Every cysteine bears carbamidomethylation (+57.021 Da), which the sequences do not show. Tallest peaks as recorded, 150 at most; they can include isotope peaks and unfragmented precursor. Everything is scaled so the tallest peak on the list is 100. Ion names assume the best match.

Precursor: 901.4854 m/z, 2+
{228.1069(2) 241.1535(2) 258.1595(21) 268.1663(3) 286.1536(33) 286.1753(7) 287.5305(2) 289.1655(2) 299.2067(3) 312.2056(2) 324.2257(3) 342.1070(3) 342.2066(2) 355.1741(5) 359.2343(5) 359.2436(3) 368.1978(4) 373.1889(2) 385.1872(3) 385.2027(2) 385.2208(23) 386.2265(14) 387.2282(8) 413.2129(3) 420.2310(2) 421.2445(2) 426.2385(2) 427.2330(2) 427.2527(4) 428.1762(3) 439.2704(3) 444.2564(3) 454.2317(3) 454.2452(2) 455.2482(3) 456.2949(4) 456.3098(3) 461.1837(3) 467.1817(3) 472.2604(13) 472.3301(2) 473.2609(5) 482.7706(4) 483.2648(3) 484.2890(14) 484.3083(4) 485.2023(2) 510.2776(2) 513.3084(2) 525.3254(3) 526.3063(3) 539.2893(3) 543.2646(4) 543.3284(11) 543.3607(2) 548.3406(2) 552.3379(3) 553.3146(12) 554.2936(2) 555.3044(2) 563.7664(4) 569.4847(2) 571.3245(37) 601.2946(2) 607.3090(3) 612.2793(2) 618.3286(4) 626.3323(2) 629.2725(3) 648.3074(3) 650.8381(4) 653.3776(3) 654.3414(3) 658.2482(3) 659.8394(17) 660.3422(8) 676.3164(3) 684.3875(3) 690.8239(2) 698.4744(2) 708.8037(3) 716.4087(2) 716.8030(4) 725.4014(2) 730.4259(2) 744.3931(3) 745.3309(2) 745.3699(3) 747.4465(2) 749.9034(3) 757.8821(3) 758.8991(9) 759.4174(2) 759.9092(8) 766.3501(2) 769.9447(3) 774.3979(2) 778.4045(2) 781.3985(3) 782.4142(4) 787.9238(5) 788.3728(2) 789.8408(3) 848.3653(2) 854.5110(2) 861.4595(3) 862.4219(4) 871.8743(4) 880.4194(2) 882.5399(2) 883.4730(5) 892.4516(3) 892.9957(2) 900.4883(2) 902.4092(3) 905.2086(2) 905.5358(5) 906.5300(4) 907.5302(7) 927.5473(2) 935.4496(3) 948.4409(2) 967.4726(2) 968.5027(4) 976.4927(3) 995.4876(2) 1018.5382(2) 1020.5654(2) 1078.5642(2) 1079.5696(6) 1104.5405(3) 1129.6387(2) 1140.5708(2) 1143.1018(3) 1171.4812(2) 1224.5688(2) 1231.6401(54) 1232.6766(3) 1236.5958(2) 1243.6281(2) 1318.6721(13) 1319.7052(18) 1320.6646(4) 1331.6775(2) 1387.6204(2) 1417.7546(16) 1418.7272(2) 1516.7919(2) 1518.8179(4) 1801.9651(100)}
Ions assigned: 258.1595 [a2] | 268.1663 [int VVS-H2O] | 286.1536 [b2] | 286.1753 [int VVS] | 342.2066 [y3-NH3] | 359.2436 [y3] | 385.2208 [b3] | 444.2564 [y8-H2O^2+] | 456.2949 [a4] | 472.3301 [y4] | 484.2890 [b4] | 539.2893 [y10^2+] | 543.3284 [a5] | 553.3146 [b5-H2O] | 571.3245 [b5] | 607.3090 [y12-H2O^2+] | 650.8381 [y13-H2O^2+] | 659.8394 [y13^2+] | 660.3422 [y13^2+ M+1] | 725.4014 [b7] | 730.4259 [y6-NH3] | 747.4465 [y6] | 749.9034 [y15-H2O^2+] | 758.8991 [y15^2+] | 782.4142 [b8] | 905.5358 [y8] | 1231.6401 [y12] | 1318.6721 [y13] | 1417.7546 [y14] | 1516.7919 [y15] | 1801.9651 [precursor]
Candidates, best first: {"WVVVSPGGDGTQFLLAR": 0.99}
PTMs: none
Calculated monoisotopic mass: 1800.9523 Da
Precursor mass error: +2.2 ppm
Share of listed intensity explained: 53%
From protein: Glyoxalase family protein (CCNA_02101, A0A0H3C868)
Location: 42-58
Protein's organism: Caulobacter vibrioides
Neutral mass: 1800.956 Da

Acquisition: Sample organism: Caulobacter vibrioides NA1000. Sample conditions: strain: NA1000; material: whole cells. Enzyme: trypsin. Data acquired on timsTOF Pro.